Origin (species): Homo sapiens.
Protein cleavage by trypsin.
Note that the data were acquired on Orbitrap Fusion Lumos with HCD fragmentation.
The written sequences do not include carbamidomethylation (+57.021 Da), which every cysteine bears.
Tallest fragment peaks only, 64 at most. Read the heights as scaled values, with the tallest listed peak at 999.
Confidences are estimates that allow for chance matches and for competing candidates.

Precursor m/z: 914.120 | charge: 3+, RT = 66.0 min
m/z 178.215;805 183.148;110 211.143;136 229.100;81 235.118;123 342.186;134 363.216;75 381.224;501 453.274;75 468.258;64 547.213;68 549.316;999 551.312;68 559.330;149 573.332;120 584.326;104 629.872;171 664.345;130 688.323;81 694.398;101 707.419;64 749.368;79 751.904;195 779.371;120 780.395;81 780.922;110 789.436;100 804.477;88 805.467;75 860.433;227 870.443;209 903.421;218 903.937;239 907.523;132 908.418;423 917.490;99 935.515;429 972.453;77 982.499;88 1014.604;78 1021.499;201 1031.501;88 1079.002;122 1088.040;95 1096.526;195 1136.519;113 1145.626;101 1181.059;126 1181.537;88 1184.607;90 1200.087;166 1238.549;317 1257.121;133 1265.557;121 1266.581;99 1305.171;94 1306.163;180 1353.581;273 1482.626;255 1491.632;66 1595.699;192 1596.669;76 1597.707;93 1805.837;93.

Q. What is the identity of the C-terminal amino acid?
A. Lysine, K.

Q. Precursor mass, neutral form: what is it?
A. 2739.338 Da, where the mass equals 3 times (m/z − 1.00728).

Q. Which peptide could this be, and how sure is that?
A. MPLK(+114.04)TLHPLLEDGCIEDDPAPHK
How sure: 0.99

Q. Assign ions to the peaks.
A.
* 183.148 = internal PL-CO
* 211.143 = internal PL
* 229.100 = b2
* 235.118 = internal HP
* 342.186 = b3
* 363.216 = y3-H2O
* 381.224 = y3
* 453.274 = internal PLLE
* 468.258 = b7++
* 549.316 = y5
* 573.332 = b9++
* 584.326 = b4
* 629.872 = b10++
* 664.345 = y6
* 694.398 = b11++
* 751.904 = b12++
* 779.371 = y7
* 804.477 = internal PLK(+114.04)TLH
* 860.433 = b14++
* 870.443 = y22+++
* 903.421 = y16++
* 907.523 = a7
* 908.418 = y8
* 917.490 = b7-H2O
* 935.515 = b7
* 1021.499 = y9
* 1079.002 = y19++
* 1096.526 = b18++
* 1136.519 = b19-NH3++
* 1181.537 = y10
* 1200.087 = y20++
* 1238.549 = y11
* 1305.171 = y22++
* 1353.581 = y12
* 1482.626 = y13
* 1595.699 = y14
* 1805.837 = y16